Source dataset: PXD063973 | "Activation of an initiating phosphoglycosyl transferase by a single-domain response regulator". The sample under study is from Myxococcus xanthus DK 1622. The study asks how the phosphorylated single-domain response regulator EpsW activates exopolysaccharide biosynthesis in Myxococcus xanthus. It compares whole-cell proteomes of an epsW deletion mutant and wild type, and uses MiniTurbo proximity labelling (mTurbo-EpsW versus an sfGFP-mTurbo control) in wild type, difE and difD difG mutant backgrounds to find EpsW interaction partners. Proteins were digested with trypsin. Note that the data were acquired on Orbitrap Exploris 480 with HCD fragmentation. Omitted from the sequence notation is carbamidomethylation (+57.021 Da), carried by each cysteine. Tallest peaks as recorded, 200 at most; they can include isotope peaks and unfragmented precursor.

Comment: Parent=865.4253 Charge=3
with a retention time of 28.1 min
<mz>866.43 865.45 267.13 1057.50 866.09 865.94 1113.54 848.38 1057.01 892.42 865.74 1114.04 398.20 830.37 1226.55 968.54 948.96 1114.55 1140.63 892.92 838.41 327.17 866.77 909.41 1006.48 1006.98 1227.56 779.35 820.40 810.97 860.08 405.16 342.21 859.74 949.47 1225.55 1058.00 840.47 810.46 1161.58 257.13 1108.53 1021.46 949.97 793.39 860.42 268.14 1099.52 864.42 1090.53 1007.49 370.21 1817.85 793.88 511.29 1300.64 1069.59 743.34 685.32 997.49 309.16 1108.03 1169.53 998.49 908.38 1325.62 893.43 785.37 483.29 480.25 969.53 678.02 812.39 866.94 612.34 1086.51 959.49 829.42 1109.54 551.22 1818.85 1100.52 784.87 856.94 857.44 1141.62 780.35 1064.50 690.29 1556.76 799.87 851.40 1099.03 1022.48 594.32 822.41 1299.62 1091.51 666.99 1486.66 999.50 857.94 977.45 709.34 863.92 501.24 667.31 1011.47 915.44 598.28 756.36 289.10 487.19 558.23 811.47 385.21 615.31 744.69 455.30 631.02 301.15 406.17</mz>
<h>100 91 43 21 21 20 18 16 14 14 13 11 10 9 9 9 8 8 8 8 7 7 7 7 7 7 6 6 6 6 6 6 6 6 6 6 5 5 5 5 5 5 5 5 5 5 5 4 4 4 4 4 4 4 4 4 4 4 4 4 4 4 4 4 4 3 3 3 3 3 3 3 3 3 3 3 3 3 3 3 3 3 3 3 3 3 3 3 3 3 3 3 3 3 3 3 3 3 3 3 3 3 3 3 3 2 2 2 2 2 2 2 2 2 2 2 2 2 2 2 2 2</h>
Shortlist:
  LINEKELQTACQQTCPTQAITF (90%)
PTMs: only the fixed ones
Monoisotopic mass: 2593.2516 Da
Explained intensity: 23%
Cleavages seen: 10 of 21
From protein: Molybdopterin oxidoreductase, iron-sulfur binding subunit (MXAN_6079, Q1CZF9)
Protein's organism: Myxococcus xanthus
Measured neutral mass: 2593.254 Da
Termini: one end was not made by the enzyme
Explained peaks: 267.13 (y2) | 268.14 (y2 M+1) | 301.15 (QTA internal) | 309.16 (PTQ-H2O internal) | 327.17 (PTQ internal) | 398.20 (PTQA internal) | 487.19 (QTCP internal) | 511.29 (PTQAI internal) | 820.40 (b14-H2O++) | 829.42 (b14++) | 840.47 (b7) | 859.74 (parent-NH3+++) | 860.08 (parent-NH3+++ M+1) | 860.42 (parent-NH3+++ M+2) | 909.41 (b15++) | 948.96 (b16-H2O++) | 949.47 (b16-H2O++ M+1) | 949.97 (b16-H2O++ M+2) | 968.54 (b8) | 1021.46 (y9-NH3) | 1069.59 (b9) | 1099.03 (b19-H2O++) | 1099.52 (b19-NH3++) | 1108.03 (b19++) | 1108.53 (b19++ M+1) | 1140.63 (b10) | 1300.64 (b11) | 1556.76 (b13) | 1817.85 (b15) | 1818.85 (b15 M+1)